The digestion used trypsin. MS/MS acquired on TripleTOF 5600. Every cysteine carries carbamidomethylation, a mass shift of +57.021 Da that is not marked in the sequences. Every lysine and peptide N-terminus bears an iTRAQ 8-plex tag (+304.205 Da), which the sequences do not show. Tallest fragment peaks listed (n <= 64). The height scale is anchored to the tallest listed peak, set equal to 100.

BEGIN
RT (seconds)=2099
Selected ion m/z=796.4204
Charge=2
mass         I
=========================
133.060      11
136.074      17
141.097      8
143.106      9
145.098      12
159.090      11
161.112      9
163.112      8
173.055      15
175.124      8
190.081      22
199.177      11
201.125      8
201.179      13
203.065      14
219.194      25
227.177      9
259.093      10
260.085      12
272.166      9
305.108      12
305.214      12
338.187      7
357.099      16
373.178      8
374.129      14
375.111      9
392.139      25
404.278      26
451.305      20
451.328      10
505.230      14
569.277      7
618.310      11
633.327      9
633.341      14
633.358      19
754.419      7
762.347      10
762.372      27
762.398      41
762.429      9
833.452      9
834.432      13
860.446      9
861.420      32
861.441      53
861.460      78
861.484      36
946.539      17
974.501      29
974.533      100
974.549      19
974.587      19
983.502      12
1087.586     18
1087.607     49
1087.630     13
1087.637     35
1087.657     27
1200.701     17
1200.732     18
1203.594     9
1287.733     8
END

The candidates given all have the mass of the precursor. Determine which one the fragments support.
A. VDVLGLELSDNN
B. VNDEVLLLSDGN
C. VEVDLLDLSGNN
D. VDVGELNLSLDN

B
b and y ion matches: 2 for A, 14 for B, 2 for C and 2 for D.

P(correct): 0.99
Matched peaks:
mz,ion
133.06,y1
190.08,y2
305.11,y3
392.14,y4
505.23,y5
618.31,y6
404.28,b1
633.36,b3
762.40,b4
861.46,b5
974.55,b6
1087.63,b7
1200.70,b8
1287.73,b9
173.06,y2-NH3
374.13,y4-H2O
375.11,y4-NH3
260.09,internal SDG
305.21,cleaved tag